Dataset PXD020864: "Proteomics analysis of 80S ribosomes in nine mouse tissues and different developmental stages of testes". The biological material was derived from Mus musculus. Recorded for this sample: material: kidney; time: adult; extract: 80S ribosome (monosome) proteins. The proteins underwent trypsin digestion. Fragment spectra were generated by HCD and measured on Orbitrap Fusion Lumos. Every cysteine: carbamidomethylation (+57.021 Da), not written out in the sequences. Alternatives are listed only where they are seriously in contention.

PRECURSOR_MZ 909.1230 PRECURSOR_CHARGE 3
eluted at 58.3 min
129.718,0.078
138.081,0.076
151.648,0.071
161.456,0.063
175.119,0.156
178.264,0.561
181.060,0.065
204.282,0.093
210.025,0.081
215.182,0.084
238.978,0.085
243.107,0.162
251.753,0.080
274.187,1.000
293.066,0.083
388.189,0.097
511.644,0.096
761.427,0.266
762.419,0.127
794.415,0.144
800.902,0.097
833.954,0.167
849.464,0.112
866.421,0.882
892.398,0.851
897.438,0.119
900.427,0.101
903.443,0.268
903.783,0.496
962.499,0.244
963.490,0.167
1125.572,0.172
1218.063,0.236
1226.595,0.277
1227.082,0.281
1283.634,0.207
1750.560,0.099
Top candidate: QNLLDRTGNITSEGTYNSPFKDVR [highly likely]
Modifications: none | Explained intensity: 43% | Backbone bonds with an ion: 8 of 23 | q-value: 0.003 | Protein match: Peroxisomal acyl-coenzyme A oxidase 3 (Acox3, Q9EPL9)
Annotation: y1 (175.119) | y2 (274.187) | y6 (761.427) | y8 (962.499) | y9 (1125.572) | y10 (1226.595) | y11 (1283.634) | b2 (243.107) | b15²⁺ (800.902) | b22-NH3²⁺ (1218.063) | parent-NH3³⁺ (903.443) | parent-NH3³⁺ 13C (903.783)